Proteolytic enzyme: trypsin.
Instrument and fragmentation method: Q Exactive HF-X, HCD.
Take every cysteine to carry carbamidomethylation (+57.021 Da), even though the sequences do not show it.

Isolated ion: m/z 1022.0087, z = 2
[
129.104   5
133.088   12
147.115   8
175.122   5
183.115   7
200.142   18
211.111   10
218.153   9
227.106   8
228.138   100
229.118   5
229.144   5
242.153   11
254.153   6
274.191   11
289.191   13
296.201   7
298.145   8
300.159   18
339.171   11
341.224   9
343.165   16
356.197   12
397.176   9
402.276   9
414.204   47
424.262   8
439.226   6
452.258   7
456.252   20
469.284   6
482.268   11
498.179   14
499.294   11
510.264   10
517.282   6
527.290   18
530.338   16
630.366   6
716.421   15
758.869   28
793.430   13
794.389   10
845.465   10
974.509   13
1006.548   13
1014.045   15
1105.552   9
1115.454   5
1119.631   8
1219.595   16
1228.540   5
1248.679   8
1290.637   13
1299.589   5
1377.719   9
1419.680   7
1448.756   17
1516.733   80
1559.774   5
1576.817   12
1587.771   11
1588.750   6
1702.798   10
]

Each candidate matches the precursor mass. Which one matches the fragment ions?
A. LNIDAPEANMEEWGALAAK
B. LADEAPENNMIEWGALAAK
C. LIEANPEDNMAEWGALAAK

Best fit: A

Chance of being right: 0.99
Peak identities:
- y1, 147.115
- y2, 218.153
- y3, 289.191
- y4, 402.276
- y6, 530.338
- y7, 716.421
- y8, 845.465
- y9, 974.509
- y10, 1105.552
- y11, 1219.595
- y12, 1290.637
- y13, 1419.680
- y14, 1516.733
- y14++, 758.869
- y15, 1587.771
- y15++, 794.389
- y16, 1702.798
- b2, 228.138
- b3, 341.224
- b4, 456.252
- b5, 527.290
- y1-H2O, 129.104
- b2-NH3, 211.111
- b4-NH3, 439.226
- b5-NH3, 510.264
- a2, 200.142
- a5, 499.294
- internal-PE, 227.106
- internal-GAL, 242.153
- internal-APE, 298.145
- internal-IDA, 300.159
- internal-NID, 343.165
- internal-NIDA, 414.204